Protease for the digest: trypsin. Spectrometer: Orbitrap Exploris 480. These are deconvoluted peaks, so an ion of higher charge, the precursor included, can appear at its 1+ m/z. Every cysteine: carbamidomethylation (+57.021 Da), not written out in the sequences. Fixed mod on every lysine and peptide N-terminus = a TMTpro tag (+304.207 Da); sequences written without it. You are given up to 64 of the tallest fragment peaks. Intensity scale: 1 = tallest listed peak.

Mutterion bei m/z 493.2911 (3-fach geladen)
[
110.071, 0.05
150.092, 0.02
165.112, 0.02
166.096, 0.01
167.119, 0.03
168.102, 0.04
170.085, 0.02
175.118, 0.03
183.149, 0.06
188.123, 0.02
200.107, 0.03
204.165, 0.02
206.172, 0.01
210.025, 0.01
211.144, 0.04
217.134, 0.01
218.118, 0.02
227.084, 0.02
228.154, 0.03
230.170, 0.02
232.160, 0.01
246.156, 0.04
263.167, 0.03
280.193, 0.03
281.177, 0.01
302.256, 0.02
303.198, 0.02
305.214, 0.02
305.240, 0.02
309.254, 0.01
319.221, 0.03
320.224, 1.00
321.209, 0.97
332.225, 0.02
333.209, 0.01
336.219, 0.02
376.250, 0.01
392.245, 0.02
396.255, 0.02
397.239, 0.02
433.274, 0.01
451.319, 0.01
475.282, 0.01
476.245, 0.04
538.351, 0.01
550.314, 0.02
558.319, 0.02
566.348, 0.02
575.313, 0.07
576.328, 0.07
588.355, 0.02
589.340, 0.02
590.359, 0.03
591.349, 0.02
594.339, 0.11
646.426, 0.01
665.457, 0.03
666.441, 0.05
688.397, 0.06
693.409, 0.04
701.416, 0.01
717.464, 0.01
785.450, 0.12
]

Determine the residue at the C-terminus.
Arginine, symbol R.

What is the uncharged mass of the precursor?
Multiplying (m/z − 1.00728) by 3 gives a neutral mass of 1476.851 Da.

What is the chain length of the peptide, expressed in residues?
The peptide has 11 residues.

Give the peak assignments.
{"175.118": "y1", "246.156": "y2", "305.214": "whole tag", "392.245": "b1", "475.282": "b2-18", "476.245": "y4", "566.348": "a3", "575.313": "y5", "576.328": "b3-18", "594.339": "b3", "688.397": "y6", "693.409": "b4", "785.450": "y7"}

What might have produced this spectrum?
STTVPLVTEAR 99%

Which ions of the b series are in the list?
b1, b3 and b4.

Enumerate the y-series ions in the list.
y1, y2, y4, y5, y6 and y7.

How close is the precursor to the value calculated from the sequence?
The calculated value is m/z 493.2897, and the resulting error is +2.9 ppm.